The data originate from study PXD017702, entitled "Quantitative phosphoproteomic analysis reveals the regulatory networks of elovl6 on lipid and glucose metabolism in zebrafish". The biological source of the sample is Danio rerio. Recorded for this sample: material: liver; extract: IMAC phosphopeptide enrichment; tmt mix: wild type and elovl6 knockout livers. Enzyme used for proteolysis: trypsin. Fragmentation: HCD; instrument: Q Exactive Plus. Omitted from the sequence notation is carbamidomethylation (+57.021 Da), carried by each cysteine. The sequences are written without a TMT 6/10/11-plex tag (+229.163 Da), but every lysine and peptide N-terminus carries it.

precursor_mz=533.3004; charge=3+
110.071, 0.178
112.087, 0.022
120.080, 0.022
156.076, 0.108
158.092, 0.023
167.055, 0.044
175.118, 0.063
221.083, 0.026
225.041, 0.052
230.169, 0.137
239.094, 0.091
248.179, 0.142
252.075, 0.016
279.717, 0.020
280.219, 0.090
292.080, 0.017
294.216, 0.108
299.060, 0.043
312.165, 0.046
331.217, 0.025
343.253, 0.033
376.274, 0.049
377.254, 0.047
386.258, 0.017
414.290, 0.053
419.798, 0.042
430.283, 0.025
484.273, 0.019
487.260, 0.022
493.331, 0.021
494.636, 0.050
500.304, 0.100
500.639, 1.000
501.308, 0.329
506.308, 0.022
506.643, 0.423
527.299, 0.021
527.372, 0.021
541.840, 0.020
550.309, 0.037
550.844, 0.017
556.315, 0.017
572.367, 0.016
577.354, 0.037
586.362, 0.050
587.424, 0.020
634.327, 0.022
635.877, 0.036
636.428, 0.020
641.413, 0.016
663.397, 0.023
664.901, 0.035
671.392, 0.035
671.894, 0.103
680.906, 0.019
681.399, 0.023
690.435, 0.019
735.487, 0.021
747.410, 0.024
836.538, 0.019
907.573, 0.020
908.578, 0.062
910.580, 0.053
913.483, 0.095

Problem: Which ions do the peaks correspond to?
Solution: 112.09 -> immonium R-17, 120.08 -> immonium F, 158.09 -> y1-17, 175.12 -> y1, 230.17 -> tag ion, 294.22 -> b1^2, 312.17 -> y3-17, 377.25 -> b3-98^2, 487.26 -> y5, 500.64 -> precursor-98^3, 527.30 -> precursor-18^3, 550.84 -> b6-98^2, 556.32 -> b5^2, 586.36 -> b7-98^2, 587.42 -> b1, 634.33 -> y6, 663.40 -> b9-98^2, 747.41 -> y7, 913.48 -> y9-98

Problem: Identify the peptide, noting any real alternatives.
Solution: KPS(ph)LFSAPGR
Match probability: 99%
Next best: nothing close

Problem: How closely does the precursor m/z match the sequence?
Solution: We calculate m/z 533.3004, so the error is -0.1 ppm.

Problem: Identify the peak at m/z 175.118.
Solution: At m/z 175.118 the ion is y1, which denotes the last residue (R), charge 1+.

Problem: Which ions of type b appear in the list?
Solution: b1 and b5.

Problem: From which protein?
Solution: Inositol 1,4,5-trisphosphate receptor (itpr3, A0A8M6Z266), residues 929 to 938.